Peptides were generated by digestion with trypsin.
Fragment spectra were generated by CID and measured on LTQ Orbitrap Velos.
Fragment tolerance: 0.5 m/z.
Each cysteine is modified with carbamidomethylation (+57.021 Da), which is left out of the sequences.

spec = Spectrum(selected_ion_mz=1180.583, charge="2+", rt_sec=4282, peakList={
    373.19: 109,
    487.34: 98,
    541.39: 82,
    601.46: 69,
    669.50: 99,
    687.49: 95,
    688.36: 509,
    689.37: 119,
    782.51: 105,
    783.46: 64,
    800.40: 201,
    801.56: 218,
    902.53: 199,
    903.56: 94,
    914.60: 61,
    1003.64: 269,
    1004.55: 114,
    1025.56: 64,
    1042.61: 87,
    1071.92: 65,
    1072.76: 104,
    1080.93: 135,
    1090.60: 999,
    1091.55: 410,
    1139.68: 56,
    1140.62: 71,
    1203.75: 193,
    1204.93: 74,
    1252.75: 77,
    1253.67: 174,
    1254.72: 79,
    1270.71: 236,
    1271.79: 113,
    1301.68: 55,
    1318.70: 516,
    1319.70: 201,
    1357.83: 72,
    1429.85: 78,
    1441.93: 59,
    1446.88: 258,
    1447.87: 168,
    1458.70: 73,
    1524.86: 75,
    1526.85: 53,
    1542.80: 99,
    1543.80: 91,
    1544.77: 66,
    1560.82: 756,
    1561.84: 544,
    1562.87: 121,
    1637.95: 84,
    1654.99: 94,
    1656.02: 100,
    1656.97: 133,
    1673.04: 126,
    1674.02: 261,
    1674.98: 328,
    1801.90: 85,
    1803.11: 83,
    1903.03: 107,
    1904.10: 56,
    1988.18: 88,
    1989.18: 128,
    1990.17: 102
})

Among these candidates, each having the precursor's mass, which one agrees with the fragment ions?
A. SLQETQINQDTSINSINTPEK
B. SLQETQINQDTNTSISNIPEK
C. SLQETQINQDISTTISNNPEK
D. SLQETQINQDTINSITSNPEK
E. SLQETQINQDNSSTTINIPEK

Answer: C

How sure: very strong, 99%
Peak annotations: y3 (373.19), y4 (487.34), b5-18 (541.39), y5 (601.46), b6-18 (669.50), b6 (687.49), y6 (688.36), y6 iso1 (689.37), b7-18 (782.51), b7 (800.40), y7 (801.56), y8 (902.53), y8 iso1 (903.56), b8 (914.60), y9 (1003.64), y9 iso1 (1004.55), b9-17 (1025.56), b9 (1042.61), y19(2+) (1080.93), y10 (1090.60), y10 iso1 (1091.55), b10-18 (1139.68), b10-17 (1140.62), y11 (1203.75), y11 iso1 (1204.93), b11-18 (1252.75), b11-17 (1253.67), b11-17 iso1 (1254.72), b11 (1270.71), b11 iso1 (1271.79), y12-17 (1301.68), y12 (1318.70), y12 iso1 (1319.70), b12 (1357.83), y13-17 (1429.85), b13-17 (1441.93), y13 (1446.88), y13 iso1 (1447.87), b13 (1458.70), b14-17 or y14-18 (1542.80), y14 (1560.82), y14 iso1 (1561.84), b15-18 (1654.99), b15-18 iso1 (1656.02), y15-17 (1656.97), b15 (1673.04), y15 (1674.02), y15 iso1 (1674.98), y16 (1801.90), y17 (1903.03), y17 iso1 (1904.10), b18 (1988.18), b18 iso1 (1989.18)